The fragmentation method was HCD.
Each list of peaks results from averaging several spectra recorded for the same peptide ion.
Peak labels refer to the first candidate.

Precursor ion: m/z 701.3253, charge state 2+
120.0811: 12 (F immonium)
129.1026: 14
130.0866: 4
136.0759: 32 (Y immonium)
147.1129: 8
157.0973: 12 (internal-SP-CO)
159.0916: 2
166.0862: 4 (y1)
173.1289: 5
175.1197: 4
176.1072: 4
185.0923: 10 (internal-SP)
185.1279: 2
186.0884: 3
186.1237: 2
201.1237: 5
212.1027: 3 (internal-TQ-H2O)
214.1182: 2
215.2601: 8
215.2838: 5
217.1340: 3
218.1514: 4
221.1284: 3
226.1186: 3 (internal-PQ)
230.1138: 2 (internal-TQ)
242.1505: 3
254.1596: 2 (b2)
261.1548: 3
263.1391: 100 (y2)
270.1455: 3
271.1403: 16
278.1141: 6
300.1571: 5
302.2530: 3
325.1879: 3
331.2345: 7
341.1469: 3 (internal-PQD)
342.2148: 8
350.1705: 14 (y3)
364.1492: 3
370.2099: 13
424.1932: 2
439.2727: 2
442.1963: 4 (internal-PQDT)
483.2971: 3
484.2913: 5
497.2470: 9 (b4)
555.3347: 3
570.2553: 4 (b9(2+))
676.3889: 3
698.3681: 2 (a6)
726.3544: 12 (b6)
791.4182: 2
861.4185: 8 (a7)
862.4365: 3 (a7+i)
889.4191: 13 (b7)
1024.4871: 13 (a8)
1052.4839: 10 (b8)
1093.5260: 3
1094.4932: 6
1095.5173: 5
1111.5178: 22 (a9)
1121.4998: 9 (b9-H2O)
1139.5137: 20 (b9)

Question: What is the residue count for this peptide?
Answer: A total of 11 residues.

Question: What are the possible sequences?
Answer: RPQDTQYYSPF 0.99

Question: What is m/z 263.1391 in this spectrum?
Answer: At m/z 263.1391: y2, corresponding to the last 2 residues (PF), charge 1+.